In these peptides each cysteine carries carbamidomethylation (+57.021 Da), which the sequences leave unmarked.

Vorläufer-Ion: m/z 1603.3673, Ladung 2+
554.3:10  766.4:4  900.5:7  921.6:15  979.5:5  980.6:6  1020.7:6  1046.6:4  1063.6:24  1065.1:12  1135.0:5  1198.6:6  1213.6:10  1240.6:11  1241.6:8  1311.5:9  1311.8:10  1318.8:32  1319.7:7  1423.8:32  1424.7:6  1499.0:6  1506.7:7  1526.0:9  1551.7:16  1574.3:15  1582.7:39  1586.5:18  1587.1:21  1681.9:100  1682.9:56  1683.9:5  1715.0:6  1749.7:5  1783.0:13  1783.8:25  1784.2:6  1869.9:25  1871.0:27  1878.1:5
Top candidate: QPFVVPLTGGLNLSTPSWAYGVGVTLGALYK
Estimated probability: 0.90
Modifications: none
Precursor mass error: -0.7 ppm
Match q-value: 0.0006
Protein match: Membrane protein involved in aromatic hydrocarbon degradation (BAE27_03005, A0A1E7YQD2)
Position in protein: 200-230
Protein's organism: Acidithiobacillus caldus
Annotated peaks: y16 (1681.9), y16 isotope (1682.9), b13-H2O (1318.8), b14 (1423.8), y18 isotope (1871.0), y18 (1869.9), y9 (921.6), y17 (1783.0), y12 (1240.6), y24++ (1213.6), y13 (1311.8), b5-NH3 (554.3), y12 isotope (1241.6), b15-H2O (1506.7), y10 (1020.7), b14 isotope (1424.7), b10-NH3 (979.5), b18-NH3 (1878.1)

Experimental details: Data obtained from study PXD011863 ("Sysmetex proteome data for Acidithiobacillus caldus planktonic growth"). Sample: Acidithiobacillus caldus. The sample: material: planktonic cells. The digestion used trypsin. Mass spectrometer: LTQ Orbitrap Elite. Low-resolution MS/MS; allow 0.5 m/z on fragment masses.